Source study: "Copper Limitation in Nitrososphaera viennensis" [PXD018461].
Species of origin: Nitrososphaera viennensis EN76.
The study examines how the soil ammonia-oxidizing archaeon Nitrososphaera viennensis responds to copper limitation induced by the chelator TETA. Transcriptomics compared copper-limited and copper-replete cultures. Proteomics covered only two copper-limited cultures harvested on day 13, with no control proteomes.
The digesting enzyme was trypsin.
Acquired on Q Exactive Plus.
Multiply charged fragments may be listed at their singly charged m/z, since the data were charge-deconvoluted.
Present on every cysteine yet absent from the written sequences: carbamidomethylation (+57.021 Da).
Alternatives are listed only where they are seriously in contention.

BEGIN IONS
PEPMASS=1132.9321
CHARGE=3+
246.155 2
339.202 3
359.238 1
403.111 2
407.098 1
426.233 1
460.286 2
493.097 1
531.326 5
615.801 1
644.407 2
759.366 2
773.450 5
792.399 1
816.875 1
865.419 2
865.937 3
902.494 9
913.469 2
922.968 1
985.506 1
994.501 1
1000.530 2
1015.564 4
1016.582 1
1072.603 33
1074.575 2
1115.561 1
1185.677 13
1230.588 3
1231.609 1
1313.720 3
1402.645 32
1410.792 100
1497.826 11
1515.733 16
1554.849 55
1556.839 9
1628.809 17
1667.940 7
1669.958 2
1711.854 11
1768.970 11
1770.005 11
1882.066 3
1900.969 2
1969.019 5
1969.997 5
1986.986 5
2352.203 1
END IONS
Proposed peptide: KVRDELSTADDGDIITLGSPQLGLEELATLAR [0.99]
Modified residues: none
Elemental formula: C145H246N40O53
Precursor error: -1.2 ppm
Bonds covered: 21 of 31
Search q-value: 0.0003
Protein: Phosphomevalonate dehydratase large subunit (NVIE_012770, A0A060HQS0)
Location: 265-296
Observed mass: 3395.774 Da
Order not fixed by the main ion series: K1-A9, G12-D13, A31-R32
Assigned peaks:
y2 246.155
y3 359.238
y4 460.286
y5 531.326
y6 644.407
y7 773.450
y8 902.494
y9 1015.564
y10 1072.603
y11 1185.677
y12 1313.720
y13 1410.792
y14 1497.826
y15 1554.849
y16 1667.940
y17 1768.970
y18 1882.066
b9 1000.530
b10 1115.561
b11 1230.588
b11^2 615.801
b13 1402.645
b14 1515.733
b15 1628.809
b16^2 865.419
b19 1986.986
b16-H2O 1711.854
b17-NH3^2 913.469
b19-H2O 1969.019
b19-NH3 1969.997
b19-NH3^2 985.506
int. PQL 339.202
int. DDGD 403.111
int. SPQL 426.233